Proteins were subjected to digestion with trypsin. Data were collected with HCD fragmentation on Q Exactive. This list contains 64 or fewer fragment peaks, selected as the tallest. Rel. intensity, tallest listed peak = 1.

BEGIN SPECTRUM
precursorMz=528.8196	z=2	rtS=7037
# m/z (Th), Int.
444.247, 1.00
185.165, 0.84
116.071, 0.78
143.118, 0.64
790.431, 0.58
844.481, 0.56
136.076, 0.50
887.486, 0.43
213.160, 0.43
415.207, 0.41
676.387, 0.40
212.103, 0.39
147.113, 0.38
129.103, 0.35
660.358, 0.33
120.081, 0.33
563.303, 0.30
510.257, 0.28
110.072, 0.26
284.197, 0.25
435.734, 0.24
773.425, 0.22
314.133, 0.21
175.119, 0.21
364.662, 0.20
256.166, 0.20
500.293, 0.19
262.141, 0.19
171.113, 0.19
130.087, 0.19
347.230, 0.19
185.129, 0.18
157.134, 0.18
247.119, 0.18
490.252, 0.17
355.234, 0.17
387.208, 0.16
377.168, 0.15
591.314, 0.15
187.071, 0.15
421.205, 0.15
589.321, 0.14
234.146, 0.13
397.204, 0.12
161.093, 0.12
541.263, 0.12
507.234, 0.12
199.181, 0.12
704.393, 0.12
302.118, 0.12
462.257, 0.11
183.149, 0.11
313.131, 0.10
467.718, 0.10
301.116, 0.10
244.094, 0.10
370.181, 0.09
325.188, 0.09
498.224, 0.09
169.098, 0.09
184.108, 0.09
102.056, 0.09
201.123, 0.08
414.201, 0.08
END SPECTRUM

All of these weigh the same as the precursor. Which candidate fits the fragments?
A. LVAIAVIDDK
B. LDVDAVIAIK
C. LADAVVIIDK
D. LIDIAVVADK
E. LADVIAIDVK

A fits best.

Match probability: 0.99
Ion assignments:
m/z 185.17: a2
m/z 844.48: y8
m/z 213.16: b2
m/z 147.11: y1
m/z 129.10: y1-H2O
m/z 660.36: y6
m/z 284.20: b3
m/z 256.17: int. AIA
m/z 262.14: y2
m/z 130.09: y1-NH3
m/z 490.25: y4
m/z 355.23: int. VAIA
m/z 377.17: y3
m/z 589.32: y5